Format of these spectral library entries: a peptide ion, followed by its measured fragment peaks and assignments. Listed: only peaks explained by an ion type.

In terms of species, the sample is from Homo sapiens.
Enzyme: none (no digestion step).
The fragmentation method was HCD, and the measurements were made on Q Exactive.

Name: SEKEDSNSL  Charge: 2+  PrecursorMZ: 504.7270
84.045 83 immonium E-18
84.081 394 immonium K-17
86.097 999 immonium L/I
87.056 146 immonium N
102.055 230 immonium E
132.102 627 y1
189.087 497 a2
201.123 262 y2-18
217.082 358 b2
219.134 525 y2
395.665 67 b7^2+
430.174 127 b8-18^2+
439.178 102 b8^2+
495.716 131 p-18^2+
496.212 118 p-17^2+
589.246 132 b5
658.266 84 b6-18
676.278 128 b6
773.294 84 b7-17
775.346 204 y7-17
790.313 225 b7
792.379 161 y7
859.344 80 b8-18
860.323 90 b8-17
877.357 128 b8
Conf.: 99%

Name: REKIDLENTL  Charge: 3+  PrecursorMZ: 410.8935
86.097 999 immonium L/I
87.056 40 immonium N
88.040 22 immonium D
102.055 132 immonium E
132.102 412 y1
201.124 52 int. ID-28
215.139 78 y2-18
229.119 44 int. ID
233.150 27 y2
243.133 104 int. LE
286.152 24 b2
321.681 26 b5^2+
378.224 49 b6^2+
404.892 38 p-18^3+
405.225 41 p-18^3+ 13C
442.745 49 b7^2+
491.254 48 b8-17^2+
499.766 82 b8^2+
541.283 36 b9-18^2+
541.781 59 b9-17^2+
624.348 21 b5-18
642.357 40 b5
884.485 19 b7
Conf.: 99%

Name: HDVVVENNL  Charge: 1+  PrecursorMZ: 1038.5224
72.082 41 immonium V
86.097 25 immonium L/I
110.072 239 immonium H
253.093 298 b2
314.171 48 int. DVV
324.167 34 a3
343.160 32 int. VEN
352.161 509 b3
360.188 33 y3
413.239 34 int. DVVV
423.235 144 a4
433.220 27 b4-18
451.230 999 b4
489.230 28 y4
522.304 176 a5
532.290 28 b5-18
550.299 806 b5
571.273 33 y5-17
588.302 51 y5
651.344 56 a6
661.334 29 b6-18
670.341 37 y6-17
679.340 533 b6
687.367 46 y6
765.389 34 a7
776.361 42 b7-17
786.436 22 y7
793.383 267 b7
879.433 34 a8
890.399 70 b8-17
907.425 247 b8
1020.513 150 p-18
1021.497 535 p-17
Conf.: 99%

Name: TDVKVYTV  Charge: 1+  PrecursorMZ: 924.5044
72.081 221 immonium V
84.081 239 immonium K-17
136.076 59 immonium Y
217.082 123 b2
316.150 211 b3
327.241 55 int. VKV
426.236 81 b4-18
444.245 345 b4
515.323 86 a5
525.305 300 b5-18
543.314 999 b5
591.351 59 y5-18
609.364 133 y5
706.375 439 b6
708.435 162 y6
789.414 60 b7-18
807.427 168 b7
906.481 113 p-18
Conf.: 99%

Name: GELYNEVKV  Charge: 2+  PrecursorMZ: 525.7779
84.045 49 immonium E-18
84.081 132 immonium K-17
86.097 999 immonium L/I
102.055 88 immonium E
118.087 110 y1
136.076 264 immonium Y
159.076 633 a2
187.071 875 b2
228.170 105 y2-18
229.154 59 y2-17
244.093 117 int. NE
246.181 514 y2
249.160 183 int. LY-28
272.160 64 a3
277.154 76 int. LY
278.114 81 int. YN
300.155 251 b3
343.161 135 int. NEV
345.249 178 y3
376.202 30 y6^2+
391.197 32 int. LYN
407.156 188 int. YNE
432.745 61 y7^2+
456.281 37 y4-18
474.291 77 y4
506.225 114 int. YNEV
516.775 14 p-18^2+
520.241 118 int. ELYN
560.236 20 b5-17
571.312 24 y5-17
588.335 432 y5
689.278 26 b6-17
751.398 637 y6
788.349 32 b7-17
864.482 436 y7
Conf.: 99%